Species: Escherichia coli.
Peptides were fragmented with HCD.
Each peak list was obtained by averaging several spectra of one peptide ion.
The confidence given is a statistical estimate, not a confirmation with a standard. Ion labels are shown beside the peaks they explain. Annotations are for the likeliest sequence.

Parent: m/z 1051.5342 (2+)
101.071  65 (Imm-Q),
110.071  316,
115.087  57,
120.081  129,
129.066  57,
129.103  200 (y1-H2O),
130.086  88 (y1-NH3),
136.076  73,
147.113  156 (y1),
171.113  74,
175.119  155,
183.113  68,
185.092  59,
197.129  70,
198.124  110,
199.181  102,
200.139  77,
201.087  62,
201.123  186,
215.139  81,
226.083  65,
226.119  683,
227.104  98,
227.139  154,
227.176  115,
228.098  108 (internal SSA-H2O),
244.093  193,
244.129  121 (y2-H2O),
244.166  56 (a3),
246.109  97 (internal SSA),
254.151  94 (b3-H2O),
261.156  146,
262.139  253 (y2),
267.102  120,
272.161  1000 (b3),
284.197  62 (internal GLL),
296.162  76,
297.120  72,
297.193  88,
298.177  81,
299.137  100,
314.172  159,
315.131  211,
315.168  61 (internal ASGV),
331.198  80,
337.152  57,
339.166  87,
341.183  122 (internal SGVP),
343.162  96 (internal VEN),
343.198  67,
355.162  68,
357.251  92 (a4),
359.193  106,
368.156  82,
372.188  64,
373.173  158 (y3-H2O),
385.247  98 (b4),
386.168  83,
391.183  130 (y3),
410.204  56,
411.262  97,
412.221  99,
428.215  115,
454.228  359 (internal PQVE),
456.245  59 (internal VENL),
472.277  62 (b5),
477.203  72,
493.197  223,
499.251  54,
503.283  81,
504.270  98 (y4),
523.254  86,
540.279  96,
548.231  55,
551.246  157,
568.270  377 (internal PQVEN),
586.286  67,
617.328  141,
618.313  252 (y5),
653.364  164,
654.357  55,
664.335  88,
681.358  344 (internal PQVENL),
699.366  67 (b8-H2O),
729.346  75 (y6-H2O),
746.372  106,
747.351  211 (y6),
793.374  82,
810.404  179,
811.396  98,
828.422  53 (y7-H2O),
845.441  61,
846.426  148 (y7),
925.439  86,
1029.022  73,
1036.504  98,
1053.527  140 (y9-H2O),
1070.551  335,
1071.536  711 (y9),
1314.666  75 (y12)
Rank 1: TGLLSSSAASGVPQVENLEN[Deamidated]K
Match probability: 0.80
Alternative assignments: TGLLSSSAASGVPQVEN[Deamidated]LENK, 0.20
Too few site-determining ions to place the modification firmly.